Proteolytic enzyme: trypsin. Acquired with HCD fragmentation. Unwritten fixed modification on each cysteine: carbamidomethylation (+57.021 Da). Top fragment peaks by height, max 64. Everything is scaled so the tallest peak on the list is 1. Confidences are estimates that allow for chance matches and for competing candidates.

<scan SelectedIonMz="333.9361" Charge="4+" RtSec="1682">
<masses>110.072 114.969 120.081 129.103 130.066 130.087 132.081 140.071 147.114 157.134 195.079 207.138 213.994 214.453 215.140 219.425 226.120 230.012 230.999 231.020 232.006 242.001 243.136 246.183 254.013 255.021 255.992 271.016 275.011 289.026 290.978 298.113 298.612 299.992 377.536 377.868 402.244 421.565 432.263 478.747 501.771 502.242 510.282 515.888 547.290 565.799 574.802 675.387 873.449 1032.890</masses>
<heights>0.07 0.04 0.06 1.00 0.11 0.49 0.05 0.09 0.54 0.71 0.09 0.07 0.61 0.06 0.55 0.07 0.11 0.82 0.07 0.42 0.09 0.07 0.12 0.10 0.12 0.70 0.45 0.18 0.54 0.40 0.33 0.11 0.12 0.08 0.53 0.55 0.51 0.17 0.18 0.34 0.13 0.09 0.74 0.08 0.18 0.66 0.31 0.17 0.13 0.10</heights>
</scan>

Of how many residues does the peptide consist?
Residues: 11.

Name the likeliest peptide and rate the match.
1. ALETDKKDWVK	99%

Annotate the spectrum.
147.114 (y1), 246.183 (y2), 432.263 (y3), 547.290 (y4), 675.387 (y5), 402.244 (y6^2), 510.282 (y8^2), 574.802 (y9^2), 129.103 (y1-H2O), 130.087 (y1-NH3), 501.771 (y8-NH3^2), 565.799 (y9-H2O^2), 157.134 (a2)

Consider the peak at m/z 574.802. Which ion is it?
Peak at m/z 574.802, assigned y9^2: the last 9 residues (ETDKKDWVK), charge 2+.

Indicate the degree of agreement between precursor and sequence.
The m/z calculates to 333.9344, so the error is +5.1 ppm.

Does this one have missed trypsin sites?
2 in total, after K6 and K7.

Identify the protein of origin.
Exocyst complex component 3 (EXOC3, O60645), residues 398 to 408.